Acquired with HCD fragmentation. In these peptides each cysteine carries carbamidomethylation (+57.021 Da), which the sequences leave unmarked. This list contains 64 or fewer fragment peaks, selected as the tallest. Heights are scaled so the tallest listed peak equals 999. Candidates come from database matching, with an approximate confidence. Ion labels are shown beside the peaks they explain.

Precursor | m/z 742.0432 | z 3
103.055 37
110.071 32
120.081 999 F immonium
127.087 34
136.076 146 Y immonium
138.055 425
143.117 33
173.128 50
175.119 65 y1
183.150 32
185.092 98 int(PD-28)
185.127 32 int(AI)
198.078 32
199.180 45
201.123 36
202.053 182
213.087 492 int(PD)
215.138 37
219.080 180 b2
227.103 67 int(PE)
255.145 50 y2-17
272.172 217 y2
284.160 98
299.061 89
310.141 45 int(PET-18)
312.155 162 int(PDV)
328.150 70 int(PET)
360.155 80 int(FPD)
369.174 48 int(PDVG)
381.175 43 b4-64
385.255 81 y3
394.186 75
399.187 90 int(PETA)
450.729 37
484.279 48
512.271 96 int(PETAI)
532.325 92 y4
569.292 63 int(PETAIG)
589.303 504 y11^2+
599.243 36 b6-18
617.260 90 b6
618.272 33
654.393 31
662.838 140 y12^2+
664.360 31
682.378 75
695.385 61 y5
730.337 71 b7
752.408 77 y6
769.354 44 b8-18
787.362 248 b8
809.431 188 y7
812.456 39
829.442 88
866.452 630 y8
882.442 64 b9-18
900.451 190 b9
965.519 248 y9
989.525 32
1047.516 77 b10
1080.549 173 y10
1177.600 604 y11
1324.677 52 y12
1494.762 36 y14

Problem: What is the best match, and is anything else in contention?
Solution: AM[Oxidation]PETAIGLFPDVGGGYFLPR (confidence 99%)

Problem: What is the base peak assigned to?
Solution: Assignment for m/z 120.081: F immonium, i.e. the immonium ion of phenylalanine.

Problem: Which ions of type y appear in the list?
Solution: y1, y2, y3, y4, y5, y6, y7, y8, y9, y10, y11, y12 and y14.

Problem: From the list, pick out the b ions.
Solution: b2, b6, b7, b8, b9 and b10.

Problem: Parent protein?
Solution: 3-hydroxyisobutyryl-CoA hydrolase, mitochondrial (HIBCH, Q6NVY1), residues 166 to 186.